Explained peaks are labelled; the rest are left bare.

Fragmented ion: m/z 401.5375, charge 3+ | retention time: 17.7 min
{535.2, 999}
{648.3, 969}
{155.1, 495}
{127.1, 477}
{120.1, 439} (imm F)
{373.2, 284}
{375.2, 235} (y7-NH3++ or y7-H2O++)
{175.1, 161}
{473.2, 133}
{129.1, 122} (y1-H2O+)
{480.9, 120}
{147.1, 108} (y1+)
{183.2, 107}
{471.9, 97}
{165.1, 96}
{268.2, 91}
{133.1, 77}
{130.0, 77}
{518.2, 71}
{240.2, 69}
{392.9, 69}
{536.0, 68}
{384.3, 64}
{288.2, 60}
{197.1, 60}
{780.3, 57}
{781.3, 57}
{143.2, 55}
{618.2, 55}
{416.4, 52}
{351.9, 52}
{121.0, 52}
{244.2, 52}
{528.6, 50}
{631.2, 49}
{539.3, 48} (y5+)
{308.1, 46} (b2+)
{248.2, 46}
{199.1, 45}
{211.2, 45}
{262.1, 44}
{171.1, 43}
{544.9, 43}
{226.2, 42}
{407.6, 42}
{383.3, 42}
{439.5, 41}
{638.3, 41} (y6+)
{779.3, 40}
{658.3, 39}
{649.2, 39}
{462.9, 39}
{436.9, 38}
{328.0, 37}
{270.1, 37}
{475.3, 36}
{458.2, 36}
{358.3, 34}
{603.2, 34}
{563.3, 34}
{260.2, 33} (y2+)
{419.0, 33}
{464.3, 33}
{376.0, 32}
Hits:
#1 FC[+57.0215]EQVHAAIK	0.95
Precursor mass error: -0.6 ppm | Explained intensity: 15% | Source protein: Cyclin-D1-binding protein 1 (CCNDBP1, O95273) | Protein positions: 88-97 | Taxon: Homo sapiens | Stretches of unproven order: F1-C2, E3-Q4, H6-A8

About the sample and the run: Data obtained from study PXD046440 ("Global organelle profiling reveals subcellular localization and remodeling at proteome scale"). The study covers Homo sapiens and Human coronavirus OC43. Sample conditions: strain: HEK293; material: cells. Digest: trypsin. Precursors were fragmented using HCD; instrument: Orbitrap Fusion Lumos. The fragment scans are low resolution (about ±0.5 m/z).